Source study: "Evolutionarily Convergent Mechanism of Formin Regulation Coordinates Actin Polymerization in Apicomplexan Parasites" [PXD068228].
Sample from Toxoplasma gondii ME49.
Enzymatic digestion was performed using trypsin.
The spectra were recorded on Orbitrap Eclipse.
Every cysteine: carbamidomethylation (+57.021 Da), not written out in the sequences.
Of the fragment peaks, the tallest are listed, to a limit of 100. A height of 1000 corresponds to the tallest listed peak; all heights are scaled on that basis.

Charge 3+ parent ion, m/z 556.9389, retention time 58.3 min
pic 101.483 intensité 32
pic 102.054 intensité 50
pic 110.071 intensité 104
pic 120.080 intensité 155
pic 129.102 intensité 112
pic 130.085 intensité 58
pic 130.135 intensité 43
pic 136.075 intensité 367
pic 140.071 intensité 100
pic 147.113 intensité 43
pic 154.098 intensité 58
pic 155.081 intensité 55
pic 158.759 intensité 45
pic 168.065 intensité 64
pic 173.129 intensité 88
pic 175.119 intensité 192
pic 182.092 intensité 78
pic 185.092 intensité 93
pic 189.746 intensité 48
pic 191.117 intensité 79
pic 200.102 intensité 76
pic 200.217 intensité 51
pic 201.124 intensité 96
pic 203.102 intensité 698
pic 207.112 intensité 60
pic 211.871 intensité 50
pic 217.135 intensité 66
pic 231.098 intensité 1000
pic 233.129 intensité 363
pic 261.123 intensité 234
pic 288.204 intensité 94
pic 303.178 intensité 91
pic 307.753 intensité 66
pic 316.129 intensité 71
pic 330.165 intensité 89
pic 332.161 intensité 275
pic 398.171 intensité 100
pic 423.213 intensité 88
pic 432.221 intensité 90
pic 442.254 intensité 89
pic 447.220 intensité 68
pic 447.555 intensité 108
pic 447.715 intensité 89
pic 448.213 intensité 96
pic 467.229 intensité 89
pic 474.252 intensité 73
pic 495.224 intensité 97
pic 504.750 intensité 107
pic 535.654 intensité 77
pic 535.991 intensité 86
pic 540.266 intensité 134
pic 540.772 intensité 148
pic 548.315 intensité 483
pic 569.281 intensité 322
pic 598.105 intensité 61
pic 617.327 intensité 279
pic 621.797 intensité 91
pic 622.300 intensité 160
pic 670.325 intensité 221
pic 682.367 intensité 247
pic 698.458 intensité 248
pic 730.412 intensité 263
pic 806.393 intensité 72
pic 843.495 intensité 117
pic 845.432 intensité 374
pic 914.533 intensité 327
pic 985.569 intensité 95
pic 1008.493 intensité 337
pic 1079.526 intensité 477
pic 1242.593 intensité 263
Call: TEVPYAYYLHEQR, 99%
PTMs: none | Chemical formula: C77H109N19O23 | Intensity explained: 60% | Backbone bonds with an ion: 11 of 12 | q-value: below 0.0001 | Taxon: Toxoplasma gondii | Observed mass: 1667.795 Da | Order taken from the database: T1-E2
Matched peaks: 102.054 is imm E, 110.071 is imm H, 136.075 is imm Y, 175.119 is y1, 203.102 is a2, 231.098 is b2, 233.129 is internal PY-CO, 261.123 is internal PY, 303.178 is y2, 330.165 is b3, 332.161 is internal PYA, 398.171 is internal YAY, 423.213 is y6²⁺, 432.221 is y3, 447.220 is y10³⁺, 447.555 is y10³⁺ isotope, 495.224 is internal PYAY, 504.750 is y7²⁺, 540.266 is y8²⁺, 540.772 is y8²⁺ isotope, 569.281 is y4, 621.797 is y9²⁺, 670.325 is y10²⁺, 682.367 is y5, 845.432 is y6, 1008.493 is y7, 1079.526 is y8, 1242.593 is y9
Apparently also in the isolation window: QAALLEAELR (2+, m/z 557.32): 200.102 is b2, 288.204 is y2, 617.327 is y5, 730.412 is y6, 843.495 is y7, 914.533 is y8, 985.569 is y9